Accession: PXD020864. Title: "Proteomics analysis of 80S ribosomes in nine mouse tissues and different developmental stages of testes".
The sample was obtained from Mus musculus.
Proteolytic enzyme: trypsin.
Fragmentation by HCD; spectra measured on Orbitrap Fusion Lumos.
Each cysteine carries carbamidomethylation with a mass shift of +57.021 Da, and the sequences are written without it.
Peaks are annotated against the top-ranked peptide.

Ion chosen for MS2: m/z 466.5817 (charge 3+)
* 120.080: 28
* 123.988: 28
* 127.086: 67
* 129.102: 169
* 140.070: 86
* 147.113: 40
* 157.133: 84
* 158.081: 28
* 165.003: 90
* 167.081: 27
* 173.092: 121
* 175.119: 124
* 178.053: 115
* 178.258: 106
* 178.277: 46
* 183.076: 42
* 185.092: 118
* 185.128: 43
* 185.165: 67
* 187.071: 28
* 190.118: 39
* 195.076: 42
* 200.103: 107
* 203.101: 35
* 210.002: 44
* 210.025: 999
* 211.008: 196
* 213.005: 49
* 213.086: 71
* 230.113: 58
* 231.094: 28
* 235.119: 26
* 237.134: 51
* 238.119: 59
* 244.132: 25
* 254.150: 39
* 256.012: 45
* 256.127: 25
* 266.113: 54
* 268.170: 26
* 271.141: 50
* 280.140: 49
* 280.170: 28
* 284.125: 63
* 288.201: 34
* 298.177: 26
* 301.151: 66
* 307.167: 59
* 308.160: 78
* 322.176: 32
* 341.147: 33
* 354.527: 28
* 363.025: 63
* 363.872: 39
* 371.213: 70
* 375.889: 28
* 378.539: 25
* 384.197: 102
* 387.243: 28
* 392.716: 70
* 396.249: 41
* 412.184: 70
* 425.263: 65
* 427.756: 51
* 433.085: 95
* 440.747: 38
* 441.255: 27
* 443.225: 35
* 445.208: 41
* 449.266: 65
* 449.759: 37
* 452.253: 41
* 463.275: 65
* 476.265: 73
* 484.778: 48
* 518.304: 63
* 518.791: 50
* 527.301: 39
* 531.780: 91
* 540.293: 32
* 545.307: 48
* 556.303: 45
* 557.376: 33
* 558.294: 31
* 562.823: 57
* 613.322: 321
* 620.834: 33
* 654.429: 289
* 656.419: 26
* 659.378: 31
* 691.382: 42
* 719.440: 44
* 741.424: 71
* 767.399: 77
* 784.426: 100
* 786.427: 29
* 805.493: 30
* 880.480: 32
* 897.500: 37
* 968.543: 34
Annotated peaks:
* 175.119 = y1
* 203.101 = a2
* 213.086 = b2-H2O
* 231.094 = b2
* 271.141 = AQA internal
* 284.125 = b3-H2O
* 288.201 = y2
* 301.151 = TAQ internal
* 307.167 = y5 2+
* 384.197 = y6-NH3 2+
* 392.716 = y6 2+
* 412.184 = b4-H2O
* 425.263 = y3
* 440.747 = y7-NH3 2+
* 449.266 = y7 2+
* 476.265 = y8-NH3 2+
* 484.778 = y8 2+
* 540.293 = y9-NH3 2+
* 556.303 = y4
* 613.322 = y5
* 767.399 = b7-H2O
* 784.426 = y6
* 880.480 = y7-NH3
* 897.500 = y7
* 968.543 = y8
Suggested sequence: ETAQAIK[Carbamyl]GMHIR, good
Modified residues: carbamylation on K7
Bond coverage: 9 of 11
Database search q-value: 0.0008
Protein: Large ribosomal subunit protein uL22 (Rpl17, Q9CPR4)
Residues: 31-42
Organism: Mus musculus
Precursor neutral mass: 1396.723 Da
Residues whose order the peaks leave open: E1-T2, A3-Q4